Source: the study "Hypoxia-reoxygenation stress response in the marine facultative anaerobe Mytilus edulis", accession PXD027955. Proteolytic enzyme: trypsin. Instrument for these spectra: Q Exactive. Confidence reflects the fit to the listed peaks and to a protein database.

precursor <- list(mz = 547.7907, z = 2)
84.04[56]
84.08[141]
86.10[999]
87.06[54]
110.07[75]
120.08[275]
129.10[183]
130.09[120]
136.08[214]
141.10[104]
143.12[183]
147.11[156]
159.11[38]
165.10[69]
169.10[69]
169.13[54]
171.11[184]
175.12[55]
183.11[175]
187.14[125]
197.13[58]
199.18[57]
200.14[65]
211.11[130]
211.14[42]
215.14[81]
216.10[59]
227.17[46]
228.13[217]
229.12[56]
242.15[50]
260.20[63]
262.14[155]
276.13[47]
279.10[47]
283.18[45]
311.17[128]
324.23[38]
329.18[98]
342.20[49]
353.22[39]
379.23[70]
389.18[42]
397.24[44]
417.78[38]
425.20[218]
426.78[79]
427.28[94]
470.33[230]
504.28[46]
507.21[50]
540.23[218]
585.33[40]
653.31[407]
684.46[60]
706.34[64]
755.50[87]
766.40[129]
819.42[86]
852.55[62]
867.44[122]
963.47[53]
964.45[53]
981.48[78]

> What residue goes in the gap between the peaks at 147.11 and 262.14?
Spacing 115.03 -> aspartate (D), residue mass 115.03.

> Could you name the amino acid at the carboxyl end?
Lysine (K).

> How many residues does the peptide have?
9 residues.

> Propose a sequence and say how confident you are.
{"LNTILDYDK": "confident"}

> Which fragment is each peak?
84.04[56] ?
84.08[141] Imm-K-NH3
86.10[999] Imm-L/I
87.06[54] Imm-N
110.07[75] ?
120.08[275] ?
129.10[183] y1-H2O
130.09[120] y1-NH3
136.08[214] Imm-Y
141.10[104] ?
143.12[183] ?
147.11[156] y1
159.11[38] ?
165.10[69] ?
169.10[69] ?
169.13[54] ?
171.11[184] ?
175.12[55] ?
183.11[175] ?
187.14[125] TI-CO internal
197.13[58] TI-H2O internal
199.18[57] IL-CO internal
200.14[65] a2
211.11[130] b2-NH3
211.14[42] ?
215.14[81] TI internal
216.10[59] NT internal
227.17[46] IL internal
228.13[217] b2
229.12[56] LD internal
242.15[50] ?
260.20[63] ?
262.14[155] y2
276.13[47] ?
279.10[47] DY internal
283.18[45] ?
311.17[128] b3-H2O
324.23[38] ?
329.18[98] b3
342.20[49] ILD internal
353.22[39] ?
379.23[70] ?
389.18[42] ?
397.24[44] ?
417.78[38] ?
425.20[218] y3
426.78[79] ?
427.28[94] ?
470.33[230] ?
504.28[46] ?
507.21[50] LDYD internal
540.23[218] y4
585.33[40] ?
653.31[407] y5
684.46[60] ?
706.34[64] ?
755.50[87] ?
766.40[129] y6
819.42[86] ?
852.55[62] ?
867.44[122] y7
963.47[53] y8-H2O
964.45[53] y8-NH3
981.48[78] y8
Likely also present: AVAPATIPILK (2+), giving 171.11 -> b2 | 242.15 -> b3 | 260.20 -> y2 | 470.33 -> y4 | 684.46 -> y6 | 755.50 -> y7 | 852.55 -> y8